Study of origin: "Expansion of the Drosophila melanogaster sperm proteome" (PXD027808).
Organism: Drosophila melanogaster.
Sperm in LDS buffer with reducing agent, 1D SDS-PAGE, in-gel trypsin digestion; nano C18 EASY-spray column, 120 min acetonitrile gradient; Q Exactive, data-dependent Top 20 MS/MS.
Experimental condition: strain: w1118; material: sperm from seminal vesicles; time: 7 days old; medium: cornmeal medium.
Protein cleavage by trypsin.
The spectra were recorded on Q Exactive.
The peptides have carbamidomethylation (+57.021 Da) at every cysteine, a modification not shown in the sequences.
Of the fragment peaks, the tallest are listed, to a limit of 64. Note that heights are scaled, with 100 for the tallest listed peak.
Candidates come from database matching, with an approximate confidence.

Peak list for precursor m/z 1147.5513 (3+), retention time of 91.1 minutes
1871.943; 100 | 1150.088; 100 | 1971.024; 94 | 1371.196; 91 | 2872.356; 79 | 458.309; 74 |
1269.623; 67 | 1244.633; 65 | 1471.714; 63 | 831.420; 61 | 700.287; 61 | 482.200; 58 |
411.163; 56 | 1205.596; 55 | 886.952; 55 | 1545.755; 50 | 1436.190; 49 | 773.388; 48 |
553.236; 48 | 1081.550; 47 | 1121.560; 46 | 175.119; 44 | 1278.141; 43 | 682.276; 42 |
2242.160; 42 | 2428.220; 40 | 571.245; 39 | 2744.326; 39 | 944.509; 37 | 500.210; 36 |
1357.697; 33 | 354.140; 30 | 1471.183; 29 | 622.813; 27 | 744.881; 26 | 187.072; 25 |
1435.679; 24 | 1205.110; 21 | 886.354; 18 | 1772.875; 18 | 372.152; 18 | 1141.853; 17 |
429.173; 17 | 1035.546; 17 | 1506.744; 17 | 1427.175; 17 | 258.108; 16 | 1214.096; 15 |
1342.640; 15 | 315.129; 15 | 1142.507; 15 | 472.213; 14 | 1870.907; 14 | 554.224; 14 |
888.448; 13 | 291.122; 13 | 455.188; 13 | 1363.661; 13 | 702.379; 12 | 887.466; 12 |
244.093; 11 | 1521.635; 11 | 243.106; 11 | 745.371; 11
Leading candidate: GAGGGEAAEGEQQGGDVVVNLGMIYHLEEDALVR, probability 98%
Formula: C145H230N42O53S
Theoretical neutral mass: 3439.6314 Da
Error: +0.2 ppm
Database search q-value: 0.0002
Taxon: Drosophila melanogaster
Order taken from the database: G1-G4, G5-E6, G10-E11, G15-D16, N20-L21, E29-D30, A31-V33
Matched peaks:
y1	175.119
GE internal	187.072
b4	243.106
GGE internal	244.093
EQ internal	258.108
GEQ internal	315.129
b6-H2O	411.163
b6	429.173
y4	458.309
a7	472.213
b7-H2O	482.200
b7	500.210
b8-H2O	553.236
b8	571.245
y10^2+	622.813
b9-H2O	682.276
b9	700.287
y6	702.379
y12^2+	744.881
y13^2+	773.388
y7	831.420
b11	886.354
y15^2+	886.952
y8	944.509
y18^2+	1035.546
y9	1081.550
y20^2+	1121.560
y21^2+	1150.088
y22-H2O^2+	1205.110
y22-NH3^2+	1205.596
y22^2+	1214.096
y10	1244.633
y23-NH3^2+	1269.623
y23^2+	1278.141
y11	1357.697
y25^2+	1371.196
y26-NH3^2+	1427.175
y26^2+	1435.679
y26^2+ 13C	1436.190
y12-NH3	1471.714
y28^2+	1506.744
y13	1545.755
y15	1772.875
y16	1871.943
y17	1971.024
y20	2242.160